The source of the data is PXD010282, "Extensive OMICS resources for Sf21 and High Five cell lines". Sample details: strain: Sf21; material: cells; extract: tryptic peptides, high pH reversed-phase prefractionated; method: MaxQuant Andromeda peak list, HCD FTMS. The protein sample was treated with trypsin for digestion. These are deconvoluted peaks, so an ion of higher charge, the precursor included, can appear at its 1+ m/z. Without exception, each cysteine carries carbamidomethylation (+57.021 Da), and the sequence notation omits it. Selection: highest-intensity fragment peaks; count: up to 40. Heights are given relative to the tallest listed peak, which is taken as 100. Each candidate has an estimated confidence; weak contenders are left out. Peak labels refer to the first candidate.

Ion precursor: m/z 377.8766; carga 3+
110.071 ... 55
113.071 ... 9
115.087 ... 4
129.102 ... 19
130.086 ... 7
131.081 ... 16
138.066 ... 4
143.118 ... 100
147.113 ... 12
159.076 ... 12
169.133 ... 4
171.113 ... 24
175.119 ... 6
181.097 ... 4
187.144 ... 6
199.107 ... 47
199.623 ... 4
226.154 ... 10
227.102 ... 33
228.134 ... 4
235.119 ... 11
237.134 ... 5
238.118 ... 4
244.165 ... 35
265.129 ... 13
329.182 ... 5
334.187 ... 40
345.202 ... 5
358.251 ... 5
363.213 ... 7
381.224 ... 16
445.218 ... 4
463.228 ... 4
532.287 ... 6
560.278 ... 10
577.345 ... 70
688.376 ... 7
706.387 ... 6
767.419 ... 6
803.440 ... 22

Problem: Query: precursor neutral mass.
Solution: The m/z less the proton mass (1.00728), all multiplied by 3, is 1130.608 Da.

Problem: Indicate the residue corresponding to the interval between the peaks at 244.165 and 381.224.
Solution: The two peaks differ by 137.059; this matches histidine (H), residue mass 137.059.

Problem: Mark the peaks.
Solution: 147.113 [y1] | 244.165 [y2] | 381.224 [y3] | 577.345 [y5] | 706.387 [y6] | 803.440 [y7] | 171.113 [b2] | 228.134 [b3] | 329.182 [b4] | 129.102 [y1-H2O] | 130.086 [y1-NH3] | 226.154 [y2-H2O] | 363.213 [y3-H2O] | 688.376 [y6-H2O] | 143.118 [a2] | 131.081 [internal GT-CO] | 159.076 [internal GT] | 181.097 [internal TP-H2O] | 199.107 [internal TP] | 227.102 [internal PE] | 235.119 [internal HP] | 237.134 [internal VH] | 334.187 [internal PVH] | 463.228 [internal EPVH] | 560.278 [internal PEPVH] | 110.071 [H immonium]

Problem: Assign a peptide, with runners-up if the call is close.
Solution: AVGTPEPVHPK
Probability correct: 0.99

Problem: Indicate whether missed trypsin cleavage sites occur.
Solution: Missed sites: 0.

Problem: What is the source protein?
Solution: Muscle-specific protein 300 kDa isoform X1 (LOC118265080, A0A9R0F4L3, Spodoptera frugiperda), residues 12902 to 12912.

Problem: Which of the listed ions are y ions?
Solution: y1, y2, y3, y5, y6 and y7.

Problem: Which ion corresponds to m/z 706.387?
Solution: m/z 706.387 is assigned as y6, that is, the last 6 residues (EPVHPK), charge 1+.